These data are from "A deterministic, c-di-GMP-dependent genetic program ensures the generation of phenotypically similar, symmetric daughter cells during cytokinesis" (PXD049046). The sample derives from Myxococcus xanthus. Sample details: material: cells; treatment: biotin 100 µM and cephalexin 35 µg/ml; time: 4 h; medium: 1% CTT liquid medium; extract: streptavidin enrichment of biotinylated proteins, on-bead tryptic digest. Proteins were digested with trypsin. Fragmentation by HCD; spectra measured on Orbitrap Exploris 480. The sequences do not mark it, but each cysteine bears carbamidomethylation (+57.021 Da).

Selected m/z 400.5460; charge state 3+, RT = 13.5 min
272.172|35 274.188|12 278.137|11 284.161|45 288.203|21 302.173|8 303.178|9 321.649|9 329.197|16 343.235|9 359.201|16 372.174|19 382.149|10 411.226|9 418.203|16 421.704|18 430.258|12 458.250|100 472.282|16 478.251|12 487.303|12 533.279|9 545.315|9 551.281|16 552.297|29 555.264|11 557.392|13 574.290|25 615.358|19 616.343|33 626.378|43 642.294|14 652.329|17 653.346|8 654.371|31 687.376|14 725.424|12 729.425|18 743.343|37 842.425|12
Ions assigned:
y4	418.203
y5 +H	555.264
y5²⁺	278.137
y6 +S	642.294
y6²⁺	321.649
y7 +T	743.343
y7²⁺	372.174
y8²⁺ +V	421.704
y9²⁺ +I	478.251
b8-H2O²⁺	411.226
Sequence: MLIVTSHGEGR
Confidence: 0.99
Modifications: none | Elemental formula: C50H86N16O16S | Calculated monoisotopic mass: 1198.6128 Da | Error: +2.8 ppm | Backbone bonds with an ion: 6 of 10 | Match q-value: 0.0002 | Residues whose order the peaks leave open: M1-L2, G8-R11